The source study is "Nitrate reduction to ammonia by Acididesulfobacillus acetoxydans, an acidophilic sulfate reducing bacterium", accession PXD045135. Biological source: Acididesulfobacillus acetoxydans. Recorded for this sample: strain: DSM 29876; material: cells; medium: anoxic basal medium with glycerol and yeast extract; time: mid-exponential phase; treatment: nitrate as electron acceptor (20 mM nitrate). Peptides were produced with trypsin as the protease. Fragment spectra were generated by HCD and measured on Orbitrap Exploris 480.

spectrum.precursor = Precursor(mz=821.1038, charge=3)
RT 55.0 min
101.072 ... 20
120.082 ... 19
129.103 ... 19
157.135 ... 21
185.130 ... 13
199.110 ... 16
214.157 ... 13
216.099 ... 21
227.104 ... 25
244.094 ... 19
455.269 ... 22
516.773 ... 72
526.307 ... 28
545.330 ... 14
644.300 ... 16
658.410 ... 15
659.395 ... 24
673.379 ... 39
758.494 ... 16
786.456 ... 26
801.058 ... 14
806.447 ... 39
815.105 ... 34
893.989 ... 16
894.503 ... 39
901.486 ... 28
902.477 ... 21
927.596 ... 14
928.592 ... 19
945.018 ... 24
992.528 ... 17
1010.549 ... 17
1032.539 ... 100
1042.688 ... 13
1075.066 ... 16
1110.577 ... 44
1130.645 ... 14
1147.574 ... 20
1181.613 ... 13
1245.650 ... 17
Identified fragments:
806.45: y7+
1032.54: y9+
516.77: y9++
1147.57: y10+
185.13: b2+
526.31: b5+
129.10: y1-H2O+
157.14: a2+
815.11: precursor-H2O+++
455.27: int. LPPF
673.38: int. PPFLAF
101.07: Imm-Q
120.08: Imm-F
Ranked matches:
1. ALPPFLAFLDQTDPEFAQAIEK	60%
Neutral mass: 2460.290 Da